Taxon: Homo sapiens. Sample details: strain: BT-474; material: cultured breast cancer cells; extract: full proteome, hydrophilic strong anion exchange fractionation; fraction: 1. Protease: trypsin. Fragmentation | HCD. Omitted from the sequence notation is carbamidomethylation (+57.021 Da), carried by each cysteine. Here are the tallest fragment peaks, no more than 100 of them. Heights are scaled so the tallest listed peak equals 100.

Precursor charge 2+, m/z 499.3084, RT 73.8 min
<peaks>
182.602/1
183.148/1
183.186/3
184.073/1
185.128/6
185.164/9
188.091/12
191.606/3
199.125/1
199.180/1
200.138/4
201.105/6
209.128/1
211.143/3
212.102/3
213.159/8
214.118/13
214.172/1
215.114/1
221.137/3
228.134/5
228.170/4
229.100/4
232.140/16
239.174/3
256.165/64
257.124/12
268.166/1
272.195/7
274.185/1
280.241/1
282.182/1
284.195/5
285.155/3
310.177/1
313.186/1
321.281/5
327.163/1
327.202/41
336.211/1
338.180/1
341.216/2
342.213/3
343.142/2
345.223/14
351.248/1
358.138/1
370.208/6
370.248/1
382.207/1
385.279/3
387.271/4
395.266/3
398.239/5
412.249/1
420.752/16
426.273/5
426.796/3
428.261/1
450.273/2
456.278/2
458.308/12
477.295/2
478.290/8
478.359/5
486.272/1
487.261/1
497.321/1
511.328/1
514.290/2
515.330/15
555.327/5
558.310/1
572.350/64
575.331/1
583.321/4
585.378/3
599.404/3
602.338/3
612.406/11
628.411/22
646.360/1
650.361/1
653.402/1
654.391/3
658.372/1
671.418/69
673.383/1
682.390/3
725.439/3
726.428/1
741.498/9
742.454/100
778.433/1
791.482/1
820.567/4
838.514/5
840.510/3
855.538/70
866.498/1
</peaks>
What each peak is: 185.128 -> int. LA, 200.138 -> int. NI-28, 214.118 -> int. VN, 215.114 -> y2-17, 228.134 -> int. NI, 228.170 -> a2, 232.140 -> y2, 256.165 -> b2, 284.195 -> int. LAV, 285.155 -> int. AVN, 327.202 -> b3, 336.211 -> y6^2, 341.216 -> int. NIL, 345.223 -> y3, 398.239 -> int. LAVN, 426.273 -> b4, 458.308 -> y4, 555.327 -> y5-17, 572.350 -> y5, 653.402 -> b6, 654.391 -> y6-17, 671.418 -> y6, 742.454 -> y7, 838.514 -> y8-17, 855.538 -> y8
Sequences that fit: {"[Carbamyl]-VLAVNILGR": "99%"}
Mods: carbamylation on the N-terminus; Calculated monoisotopic mass: 996.6080 Da; Mass error: -5.8 ppm; Backbone bonds with an ion: 7 of 8; Taxon: Homo sapiens; Stretches of unproven order: G8-R9